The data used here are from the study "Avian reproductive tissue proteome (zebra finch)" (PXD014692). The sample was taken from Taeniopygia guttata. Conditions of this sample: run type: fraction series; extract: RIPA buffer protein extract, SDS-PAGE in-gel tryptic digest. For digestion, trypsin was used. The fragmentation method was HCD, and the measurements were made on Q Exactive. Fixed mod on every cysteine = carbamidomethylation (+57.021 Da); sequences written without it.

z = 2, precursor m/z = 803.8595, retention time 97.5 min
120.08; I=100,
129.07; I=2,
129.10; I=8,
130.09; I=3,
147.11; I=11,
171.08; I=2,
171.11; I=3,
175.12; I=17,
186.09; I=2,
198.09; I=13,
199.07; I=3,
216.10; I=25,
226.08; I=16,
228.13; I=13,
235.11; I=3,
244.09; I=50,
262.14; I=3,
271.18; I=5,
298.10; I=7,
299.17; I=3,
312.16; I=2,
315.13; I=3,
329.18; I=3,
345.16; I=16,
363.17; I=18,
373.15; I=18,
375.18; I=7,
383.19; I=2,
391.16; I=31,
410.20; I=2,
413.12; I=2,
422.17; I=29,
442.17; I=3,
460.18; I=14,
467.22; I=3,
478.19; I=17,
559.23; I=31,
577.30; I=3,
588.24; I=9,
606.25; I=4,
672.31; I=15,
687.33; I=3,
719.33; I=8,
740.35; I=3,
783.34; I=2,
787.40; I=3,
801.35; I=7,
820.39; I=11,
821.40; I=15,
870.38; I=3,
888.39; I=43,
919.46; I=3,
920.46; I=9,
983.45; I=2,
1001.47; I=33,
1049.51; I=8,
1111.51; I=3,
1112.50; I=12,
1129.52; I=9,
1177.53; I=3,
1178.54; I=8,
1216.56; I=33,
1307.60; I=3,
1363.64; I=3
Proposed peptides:
1) [Formyl]-NTFSQLSELHCDK (prob. 0.90)
Monoisotopic mass: 1605.7093 Da
Error: -3.0 ppm
Intensity explained: 77%
Neutral mass: 1605.704 Da
Order taken from the database: N1-T2
Fragment ions: {"y1": 147.11, "y2": 262.14, "y3": 422.17, "y4": 559.23, "y5": 672.31, "y6": 801.35, "y7": 888.39, "y8": 1001.47, "y9": 1129.52, "y10": 1216.56, "y11": 1363.64, "b2": 244.09, "b3": 391.16, "b4": 478.19, "b5": 606.25, "b6": 719.33, "y1-H2O": 129.10, "y1-NH3": 130.09, "y6-H2O": 783.34, "y7-H2O": 870.38, "y8-H2O": 983.45, "y9-H2O": 1111.51, "y9-NH3": 1112.50, "b2-H2O": 226.08, "b3-H2O": 373.15, "b4-H2O": 460.18, "b5-H2O": 588.24, "a2": 216.10, "a3": 363.17, "int. FS": 235.11, "int. HC": 298.10, "int. SQL": 329.18, "int. HCD": 413.12, "int. SELH": 467.22, "F immonium": 120.08}